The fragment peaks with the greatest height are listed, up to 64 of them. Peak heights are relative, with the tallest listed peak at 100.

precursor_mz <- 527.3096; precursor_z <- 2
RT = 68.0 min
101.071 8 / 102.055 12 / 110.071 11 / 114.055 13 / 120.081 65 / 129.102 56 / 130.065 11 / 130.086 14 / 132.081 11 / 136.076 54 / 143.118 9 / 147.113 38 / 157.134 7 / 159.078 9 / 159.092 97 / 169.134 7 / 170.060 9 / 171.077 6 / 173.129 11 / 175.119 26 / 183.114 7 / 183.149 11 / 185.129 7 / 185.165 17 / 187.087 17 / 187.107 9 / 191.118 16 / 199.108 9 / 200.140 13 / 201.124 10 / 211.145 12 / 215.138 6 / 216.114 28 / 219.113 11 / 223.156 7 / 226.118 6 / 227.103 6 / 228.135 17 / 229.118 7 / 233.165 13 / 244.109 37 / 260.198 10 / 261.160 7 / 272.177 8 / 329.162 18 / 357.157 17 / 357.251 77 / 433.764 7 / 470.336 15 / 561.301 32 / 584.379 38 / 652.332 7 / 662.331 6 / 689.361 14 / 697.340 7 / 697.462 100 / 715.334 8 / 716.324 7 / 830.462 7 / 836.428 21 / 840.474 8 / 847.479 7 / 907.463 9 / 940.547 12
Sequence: [Acetyl]-AGWINLPLK (99%)
Modifications: acetylation on the N-terminus
Chemical formula: C51H80N12O12
Share of listed intensity explained: 43%
Bond coverage: 8 of 8
Precursor neutral mass: 1052.605 Da
Explained peaks:
y6	697.462
imm. W	159.092
y3	357.251
y1-H2O	129.102
y5	584.379
y1	147.113
a3	329.162
b3	357.157
y4	470.336
y1-NH3	130.086
b1	114.055
y2	260.198
y7-NH3^2+	433.764
b2	171.077

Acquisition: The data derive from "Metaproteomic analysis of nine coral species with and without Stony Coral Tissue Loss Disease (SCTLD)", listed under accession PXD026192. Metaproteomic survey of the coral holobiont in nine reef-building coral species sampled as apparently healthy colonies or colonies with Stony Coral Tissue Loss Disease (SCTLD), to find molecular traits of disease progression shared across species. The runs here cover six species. Digestion: trypsin. Instrument of acquisition: Orbitrap Fusion Lumos.